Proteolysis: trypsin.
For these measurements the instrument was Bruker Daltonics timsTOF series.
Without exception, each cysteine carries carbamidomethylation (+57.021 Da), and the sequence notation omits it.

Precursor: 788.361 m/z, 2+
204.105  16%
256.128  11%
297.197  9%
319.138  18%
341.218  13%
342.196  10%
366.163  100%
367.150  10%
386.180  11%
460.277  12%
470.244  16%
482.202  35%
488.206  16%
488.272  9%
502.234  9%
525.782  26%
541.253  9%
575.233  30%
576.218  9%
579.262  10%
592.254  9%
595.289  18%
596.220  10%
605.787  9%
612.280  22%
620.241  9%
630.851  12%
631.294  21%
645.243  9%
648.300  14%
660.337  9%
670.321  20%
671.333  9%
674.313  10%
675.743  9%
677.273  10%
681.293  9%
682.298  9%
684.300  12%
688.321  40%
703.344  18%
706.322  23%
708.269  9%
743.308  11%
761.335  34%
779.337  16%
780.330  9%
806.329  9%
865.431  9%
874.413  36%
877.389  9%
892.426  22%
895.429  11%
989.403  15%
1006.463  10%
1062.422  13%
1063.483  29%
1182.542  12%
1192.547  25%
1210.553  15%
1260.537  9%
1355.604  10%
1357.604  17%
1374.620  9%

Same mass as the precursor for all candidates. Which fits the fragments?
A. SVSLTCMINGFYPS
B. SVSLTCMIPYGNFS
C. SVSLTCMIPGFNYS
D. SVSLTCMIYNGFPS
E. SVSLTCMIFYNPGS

A, that is, SVSLTCMINGFYPS. b and y ions matched: 9 for A, 5 for B, 5 for C, 5 for D and 5 for E.

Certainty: 99%
Labelled peaks: 366.163 y3 | 684.300 y6 | 488.272 b5 | 648.300 b6 | 779.337 b7 | 892.426 b8 | 1006.463 b9 | 1063.483 b10 | 1210.553 b11 | 256.128 b3-H2O | 761.335 b7-H2O | 874.413 b8-H2O | 1192.547 b11-H2O | 1355.604 b12-H2O | 460.277 a5 | 319.138 internal NGF | 482.202 internal NGFY